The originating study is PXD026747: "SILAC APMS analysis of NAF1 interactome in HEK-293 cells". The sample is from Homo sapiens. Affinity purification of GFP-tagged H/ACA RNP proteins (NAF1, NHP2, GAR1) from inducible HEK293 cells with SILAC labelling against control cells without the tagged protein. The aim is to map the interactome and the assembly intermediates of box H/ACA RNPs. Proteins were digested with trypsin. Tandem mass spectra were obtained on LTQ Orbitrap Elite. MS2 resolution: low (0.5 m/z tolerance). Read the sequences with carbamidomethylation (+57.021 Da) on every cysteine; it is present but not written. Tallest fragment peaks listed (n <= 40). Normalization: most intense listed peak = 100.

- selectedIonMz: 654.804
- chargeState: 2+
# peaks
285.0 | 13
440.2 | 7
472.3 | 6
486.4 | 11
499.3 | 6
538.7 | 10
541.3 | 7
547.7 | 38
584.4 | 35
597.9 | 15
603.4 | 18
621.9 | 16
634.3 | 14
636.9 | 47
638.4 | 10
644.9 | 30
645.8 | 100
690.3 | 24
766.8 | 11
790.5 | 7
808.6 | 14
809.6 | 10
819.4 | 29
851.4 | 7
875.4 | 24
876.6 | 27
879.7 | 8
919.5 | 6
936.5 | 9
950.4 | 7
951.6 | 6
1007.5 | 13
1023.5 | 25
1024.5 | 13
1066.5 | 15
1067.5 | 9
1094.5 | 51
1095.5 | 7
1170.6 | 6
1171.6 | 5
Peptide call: TLSGMESYCVR(+6.02) (high, 99%)
Modifications: a heavy SILAC label on R11; Formula: C47[13C]6H87N15O19S2; Theoretical neutral mass: 1307.5945 Da; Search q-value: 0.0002; Taxon: Homo sapiens; Order not fixed by the main ion series: T1-L2, C9-R11
Explained peaks: precursor-H2O++ (645.8); y9 (1094.5); y9++ (547.7); y6 (819.4); y5 (690.3); y4 (603.4); y8 (1007.5); y9-H2O++ (538.7); y3 (440.2); y9 isotope (1095.5); b8-H2O (851.4); y7 (950.4); b5-H2O (472.3)